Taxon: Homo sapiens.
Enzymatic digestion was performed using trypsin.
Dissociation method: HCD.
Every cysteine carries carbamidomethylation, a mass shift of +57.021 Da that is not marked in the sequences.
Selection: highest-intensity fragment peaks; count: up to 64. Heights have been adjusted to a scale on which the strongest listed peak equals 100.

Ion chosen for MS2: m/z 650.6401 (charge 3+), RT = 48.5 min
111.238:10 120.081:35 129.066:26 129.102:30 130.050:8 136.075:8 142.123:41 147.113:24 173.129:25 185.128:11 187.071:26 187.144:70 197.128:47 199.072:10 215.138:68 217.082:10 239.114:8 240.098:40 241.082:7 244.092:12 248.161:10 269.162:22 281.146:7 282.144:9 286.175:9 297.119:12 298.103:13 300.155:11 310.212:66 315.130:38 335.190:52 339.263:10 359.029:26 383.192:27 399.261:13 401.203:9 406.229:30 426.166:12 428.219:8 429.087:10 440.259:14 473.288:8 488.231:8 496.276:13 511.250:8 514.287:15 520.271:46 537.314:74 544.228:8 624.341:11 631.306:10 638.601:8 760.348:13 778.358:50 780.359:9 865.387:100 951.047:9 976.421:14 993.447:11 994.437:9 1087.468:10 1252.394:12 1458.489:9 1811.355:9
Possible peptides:
* ITIADQGEQQSEENASTK picked at isotope +1 | high
Modified residues: none
Formula: C78H129N23O35
Calculated mass: 1947.9021 Da
Matched intensity: 60%
Bonds covered: 11 of 17
Source protein: DNA-directed RNA polymerase II subunit GRINL1A (POLR2M, P0CAP2)
Taxon: Homo sapiens
Residues whose order the peaks leave open: I1-T2, I3-A4, Q6-Q9
Labelled peaks:
111.238 10 n/a
120.081 35 n/a
129.066 26 n/a
129.102 30 y1-H2O
130.050 8 n/a
136.075 8 n/a
142.123 41 n/a
147.113 24 y1
173.129 25 n/a
185.128 11 int IA
187.071 26 int AD
187.144 70 a2
197.128 47 b2-H2O
199.072 10 int SE-H2O
215.138 68 b2
217.082 10 int SE
239.114 8 n/a
240.098 40 n/a
241.082 7 n/a
244.092 12 int DQ
248.161 10 y2
269.162 22 n/a
281.146 7 n/a
282.144 9 n/a
286.175 9 int TIA
297.119 12 n/a
298.103 13 n/a
300.155 11 int IAD
310.212 66 b3-H2O
315.130 38 int ADQ
335.190 52 y3
339.263 10 n/a
359.029 26 n/a
383.192 27 n/a
399.261 13 b4
401.203 9 int TIAD
406.229 30 y4
426.166 12 n/a
428.219 8 n/a
429.087 10 n/a
440.259 14 n/a
473.288 8 n/a
488.231 8 n/a
496.276 13 b5-H2O
511.250 8 n/a
514.287 15 b5
520.271 46 y5
537.314 74 n/a
544.228 8 n/a
624.341 11 b6-H2O
631.306 10 y6-H2O
638.601 8 n/a
760.348 13 y7-H2O
778.358 50 y7
780.359 9 n/a
865.387 100 y8
951.047 9 n/a
976.421 14 y9-NH3
993.447 11 y9
994.437 9 n/a
1087.468 10 n/a
1252.394 12 n/a
1458.489 9 n/a
1811.355 9 n/a